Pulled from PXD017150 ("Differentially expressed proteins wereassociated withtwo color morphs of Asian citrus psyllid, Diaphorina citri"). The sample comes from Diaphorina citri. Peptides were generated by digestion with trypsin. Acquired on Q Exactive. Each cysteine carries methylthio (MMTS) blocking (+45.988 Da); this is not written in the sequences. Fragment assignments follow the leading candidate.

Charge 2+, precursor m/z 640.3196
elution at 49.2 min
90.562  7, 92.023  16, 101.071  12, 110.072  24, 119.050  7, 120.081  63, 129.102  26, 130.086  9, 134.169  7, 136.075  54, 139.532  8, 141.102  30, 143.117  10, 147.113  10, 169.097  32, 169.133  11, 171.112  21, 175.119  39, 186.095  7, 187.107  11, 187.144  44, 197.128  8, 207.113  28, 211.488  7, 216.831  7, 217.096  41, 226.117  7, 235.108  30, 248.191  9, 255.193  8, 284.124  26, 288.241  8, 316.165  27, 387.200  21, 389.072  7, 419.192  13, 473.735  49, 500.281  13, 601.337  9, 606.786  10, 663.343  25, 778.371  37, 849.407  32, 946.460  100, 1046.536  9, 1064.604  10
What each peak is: 120.08 Imm-F, 136.08 Imm-Y, 141.10 internal PA-CO, 169.10 internal PA, 169.13 internal VP-CO, 175.12 y1, 187.11 internal SV, 197.13 internal VP, 207.11 a2, 217.10 b2-H2O, 235.11 b2, 284.12 internal PAD, 316.17 b3-H2O, 387.20 y3, 473.74 y8++, 500.28 y4, 663.34 y5, 778.37 y6, 849.41 y7, 946.46 y8
First choice: FSVPADYLPDR
ID confidence: 99%
Modified residues: none
Molecular formula: C59H86N14O18
Theoretical neutral mass: 1278.6245 Da
Cleavage: one end was not made by the enzyme
Order not shown by the fragments: F1-S2, P9-D10